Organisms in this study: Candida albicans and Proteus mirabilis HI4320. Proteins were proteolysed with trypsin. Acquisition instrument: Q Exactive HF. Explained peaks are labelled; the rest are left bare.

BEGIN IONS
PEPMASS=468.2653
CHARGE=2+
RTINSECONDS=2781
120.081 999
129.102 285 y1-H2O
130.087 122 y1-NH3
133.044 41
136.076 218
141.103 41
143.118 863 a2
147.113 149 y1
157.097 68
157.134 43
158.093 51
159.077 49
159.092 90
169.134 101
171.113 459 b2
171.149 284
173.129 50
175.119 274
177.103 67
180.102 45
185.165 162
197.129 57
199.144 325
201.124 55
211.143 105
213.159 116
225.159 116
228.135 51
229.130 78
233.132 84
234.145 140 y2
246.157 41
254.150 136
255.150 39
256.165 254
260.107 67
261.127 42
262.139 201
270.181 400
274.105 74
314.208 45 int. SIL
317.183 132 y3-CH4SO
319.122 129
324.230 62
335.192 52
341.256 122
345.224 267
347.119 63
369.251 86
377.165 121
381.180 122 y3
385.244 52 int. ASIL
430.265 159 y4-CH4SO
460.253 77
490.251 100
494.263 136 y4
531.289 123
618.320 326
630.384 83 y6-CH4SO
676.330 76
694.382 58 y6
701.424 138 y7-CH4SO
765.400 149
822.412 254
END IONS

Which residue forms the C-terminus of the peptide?
Lysine [K].

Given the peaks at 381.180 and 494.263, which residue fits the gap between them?
Here the gap is 113.083, a match for leucine or isoleucine (L/I) with its residue mass of 113.084.

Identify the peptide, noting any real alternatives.
AVASILM[+15.9949]SK (secure, 99%)
Looks chimeric with: LGFSADVAR [z=2] - y1 175.119, y2 246.157, y3 345.224, y4 460.253, y5 531.289, y6 618.320, y8 822.412